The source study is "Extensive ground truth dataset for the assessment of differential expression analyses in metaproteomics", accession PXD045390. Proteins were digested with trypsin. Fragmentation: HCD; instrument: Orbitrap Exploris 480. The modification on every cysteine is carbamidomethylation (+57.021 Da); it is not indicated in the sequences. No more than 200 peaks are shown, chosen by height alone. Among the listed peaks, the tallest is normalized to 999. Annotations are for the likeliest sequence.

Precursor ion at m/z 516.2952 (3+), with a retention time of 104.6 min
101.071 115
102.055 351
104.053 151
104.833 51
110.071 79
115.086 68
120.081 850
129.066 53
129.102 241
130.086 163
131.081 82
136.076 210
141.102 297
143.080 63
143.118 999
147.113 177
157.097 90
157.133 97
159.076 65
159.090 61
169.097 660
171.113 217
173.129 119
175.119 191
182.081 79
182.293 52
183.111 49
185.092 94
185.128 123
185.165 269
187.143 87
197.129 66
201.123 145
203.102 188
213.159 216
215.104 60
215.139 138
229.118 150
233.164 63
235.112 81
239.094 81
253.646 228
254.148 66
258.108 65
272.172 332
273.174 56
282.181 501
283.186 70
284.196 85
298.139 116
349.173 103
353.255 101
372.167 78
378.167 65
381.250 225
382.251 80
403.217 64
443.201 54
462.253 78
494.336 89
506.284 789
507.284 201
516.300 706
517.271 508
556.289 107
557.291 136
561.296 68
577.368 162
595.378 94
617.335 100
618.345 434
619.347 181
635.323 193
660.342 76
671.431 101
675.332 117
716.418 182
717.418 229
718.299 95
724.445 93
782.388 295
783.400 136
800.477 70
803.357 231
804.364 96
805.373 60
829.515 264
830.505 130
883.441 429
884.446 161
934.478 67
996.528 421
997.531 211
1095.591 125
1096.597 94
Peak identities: E immonium (102.055), H immonium (110.071), F immonium (120.081), a2 (143.118), b2 (171.113), y1 (175.119), y4^2 (253.646), y4^2 13C (254.148), y2 (272.172), y2 13C (273.174), int IPA (282.181), int IPA 13C (283.186), int ALV (284.196), int TFE (378.167), int PALV (381.250), int PALV 13C (382.251), int PALVL (494.336), y4 (506.284), y4 13C (507.284), int PALVLT (595.378), y5 (635.323), y6 (782.388), y7 (883.441), y7 13C (884.446), y8 (996.528), y8 13C (997.531), y9 (1095.591), y9 13C (1096.597)
Suggested sequence: GIPALVLTFEPHPR 99%
Calculated monoisotopic mass: 1545.8667 Da; Precursor error: -1.9 ppm; Share of listed intensity explained: 44%; Bond coverage: 9 of 13; Residues the ladder does not order: G1-I2, P3-L5, P11-H12